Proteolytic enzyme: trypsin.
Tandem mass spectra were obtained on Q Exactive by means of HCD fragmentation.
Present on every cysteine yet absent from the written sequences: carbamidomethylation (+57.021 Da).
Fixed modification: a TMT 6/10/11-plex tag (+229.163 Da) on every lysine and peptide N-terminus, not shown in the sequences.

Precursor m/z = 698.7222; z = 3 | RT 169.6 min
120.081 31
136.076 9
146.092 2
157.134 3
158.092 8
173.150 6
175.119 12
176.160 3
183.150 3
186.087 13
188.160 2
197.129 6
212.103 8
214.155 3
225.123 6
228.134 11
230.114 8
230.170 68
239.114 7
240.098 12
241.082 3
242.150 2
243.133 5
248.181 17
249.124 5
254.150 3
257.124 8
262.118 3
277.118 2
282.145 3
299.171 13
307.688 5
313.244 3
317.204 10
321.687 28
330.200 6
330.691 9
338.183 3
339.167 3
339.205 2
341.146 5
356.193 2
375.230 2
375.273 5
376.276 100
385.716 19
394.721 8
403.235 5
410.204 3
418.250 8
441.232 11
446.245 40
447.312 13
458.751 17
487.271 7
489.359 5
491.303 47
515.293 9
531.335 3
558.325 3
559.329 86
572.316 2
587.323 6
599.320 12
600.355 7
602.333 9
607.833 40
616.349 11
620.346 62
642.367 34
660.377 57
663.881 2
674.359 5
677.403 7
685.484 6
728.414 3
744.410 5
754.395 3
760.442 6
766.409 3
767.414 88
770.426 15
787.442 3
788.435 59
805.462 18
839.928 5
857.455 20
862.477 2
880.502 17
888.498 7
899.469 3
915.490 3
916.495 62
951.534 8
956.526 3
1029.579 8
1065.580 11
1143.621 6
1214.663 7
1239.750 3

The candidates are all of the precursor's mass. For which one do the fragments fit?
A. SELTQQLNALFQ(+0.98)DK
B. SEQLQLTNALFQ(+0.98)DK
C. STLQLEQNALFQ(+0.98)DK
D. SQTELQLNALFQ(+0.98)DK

Answer: A

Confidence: near certain, 99%
Assigned peaks: 120.081 (imm(F)), 158.092 (internal-NA-CO), 186.087 (internal-NA), 212.103 (internal-TQ-H2O), 214.155 (internal-QL-CO), 225.123 (internal-EL-H2O), 228.134 (internal-LN), 230.114 (internal-TQ), 230.170 (cleaved tag), 242.150 (internal-QL), 243.133 (internal-EL), 249.124 (internal-FQ(+0.98)-CO), 257.124 (internal-QQ), 277.118 (internal-FQ(+0.98)), 299.171 (internal-LNA), 317.204 (b(1)+), 356.193 (internal-QLN), 376.276 (y(1)+), 418.250 (a(2)+), 446.245 (b(2)+), 491.303 (y(2)+), 531.335 (a(3)+), 559.329 (b(3)+), 602.333 (y(3)-H2O+), 620.346 (y(3)+), 642.367 (b(4)-H2O+), 660.377 (b(4)+), 760.442 (a(5)+), 767.414 (y(4)+), 770.426 (b(5)-H2O+), 788.435 (b(5)+), 880.502 (y(5)+), 888.498 (a(6)+), 899.469 (b(6)-NH3+), 916.495 (b(6)+), 951.534 (y(6)+), 1029.579 (b(7)+), 1065.580 (y(7)+), 1143.621 (b(8)+), 1214.663 (b(9)+)